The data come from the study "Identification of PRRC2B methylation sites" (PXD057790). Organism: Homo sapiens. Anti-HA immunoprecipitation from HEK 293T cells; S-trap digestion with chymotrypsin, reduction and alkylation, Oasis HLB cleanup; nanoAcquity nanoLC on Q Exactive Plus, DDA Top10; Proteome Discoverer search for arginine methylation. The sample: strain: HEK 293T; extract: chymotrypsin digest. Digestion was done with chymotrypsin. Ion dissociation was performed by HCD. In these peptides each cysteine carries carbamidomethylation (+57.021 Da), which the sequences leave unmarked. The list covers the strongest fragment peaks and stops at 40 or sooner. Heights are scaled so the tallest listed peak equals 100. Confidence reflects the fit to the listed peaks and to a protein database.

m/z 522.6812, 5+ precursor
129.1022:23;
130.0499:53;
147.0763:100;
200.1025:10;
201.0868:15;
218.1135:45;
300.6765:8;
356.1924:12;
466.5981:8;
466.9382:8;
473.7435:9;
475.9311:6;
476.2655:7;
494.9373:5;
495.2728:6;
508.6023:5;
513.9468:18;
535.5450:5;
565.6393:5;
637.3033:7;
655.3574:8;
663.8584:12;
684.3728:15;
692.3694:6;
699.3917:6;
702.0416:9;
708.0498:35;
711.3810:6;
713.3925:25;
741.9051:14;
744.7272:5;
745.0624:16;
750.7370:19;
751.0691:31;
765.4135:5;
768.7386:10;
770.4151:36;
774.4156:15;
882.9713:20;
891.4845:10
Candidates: {"KAAENKKKEAGGGGVGGPGAKSAAQAAAQ": "high"}
Elemental formula: C108H185N37O38 | Theoretical neutral mass: 2608.3681 Da | Precursor error: +0.6 ppm | Intensity explained: 74% | Cleavages seen: 11 of 28 | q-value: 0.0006 | Protein: SERPINE1 mRNA-binding protein 1 (SERBP1, Q8NC51) | Residues: 32-60 | Taxon: Homo sapiens | Cleavage: one end was not made by the enzyme | Stretches of unproven order: K1-G14, P18-A20, K21-A23
Explained peaks: y1+ (147.0763), y1-NH3+ (130.0499), y2+ (218.1135), b17++ (770.4151), b24+++ (708.0498), b25+++ iso1 (751.0691), b15++ (713.3925), b20++ (882.9713), b25+++ (750.7370), b17+++ (513.9468), y2-NH3+ (201.0868), b26+++ (774.4156), b23+++ (684.3728), b16++ (741.9051), b14++ (663.8584), y2-H2O+ (200.1025), b15+++ iso1 (476.2655), b15+++ (475.9311), b16+++ iso1 (495.2728), b16+++ (494.9373)